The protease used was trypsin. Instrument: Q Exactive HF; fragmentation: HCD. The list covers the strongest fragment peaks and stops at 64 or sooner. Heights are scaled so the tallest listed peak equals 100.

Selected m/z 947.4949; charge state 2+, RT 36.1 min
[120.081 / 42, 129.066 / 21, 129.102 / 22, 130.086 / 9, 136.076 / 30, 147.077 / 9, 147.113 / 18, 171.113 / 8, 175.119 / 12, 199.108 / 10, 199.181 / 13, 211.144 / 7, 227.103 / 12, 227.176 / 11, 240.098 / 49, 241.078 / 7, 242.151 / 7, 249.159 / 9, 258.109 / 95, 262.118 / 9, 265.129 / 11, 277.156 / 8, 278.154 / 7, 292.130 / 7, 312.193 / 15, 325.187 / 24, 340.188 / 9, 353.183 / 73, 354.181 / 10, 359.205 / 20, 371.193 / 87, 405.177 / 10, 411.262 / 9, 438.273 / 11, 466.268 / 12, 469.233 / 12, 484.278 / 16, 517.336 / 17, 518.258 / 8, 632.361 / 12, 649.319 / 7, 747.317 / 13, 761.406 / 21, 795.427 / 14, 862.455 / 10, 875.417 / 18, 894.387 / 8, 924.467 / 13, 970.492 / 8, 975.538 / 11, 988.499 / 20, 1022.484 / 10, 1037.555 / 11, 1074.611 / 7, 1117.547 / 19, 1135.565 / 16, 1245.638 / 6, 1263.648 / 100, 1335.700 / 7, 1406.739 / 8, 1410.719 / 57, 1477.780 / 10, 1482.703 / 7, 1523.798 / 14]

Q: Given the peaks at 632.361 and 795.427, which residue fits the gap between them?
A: Gap 163.066: tyrosine (Y), residue mass 163.063.

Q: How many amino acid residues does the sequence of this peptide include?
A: It contains 15 residues.

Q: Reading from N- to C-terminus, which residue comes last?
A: It is lysine (K).

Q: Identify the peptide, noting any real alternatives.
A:
#1 EQLIFPEIEYDKIEK: 99%

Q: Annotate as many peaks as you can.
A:
imm F 120.081
y1-H2O 129.102
y1-NH3 130.086
imm Y 136.076
y1 147.113
PE-CO internal 199.108
LI-CO internal 199.181
PE internal 227.103
LI internal 227.176
b2-H2O 240.098
QL internal 242.151
b2 258.109
PEI internal 340.188
b3-H2O 353.183
b3 371.193
b4-H2O 466.268
PEIE internal 469.233
b4 484.278
y4 517.336
y5 632.361
PEIEYD internal 747.317
y6 795.427
y7 924.467
y8 1037.555
y10-H2O 1245.638
y10 1263.648
y11 1410.719
y12 1523.798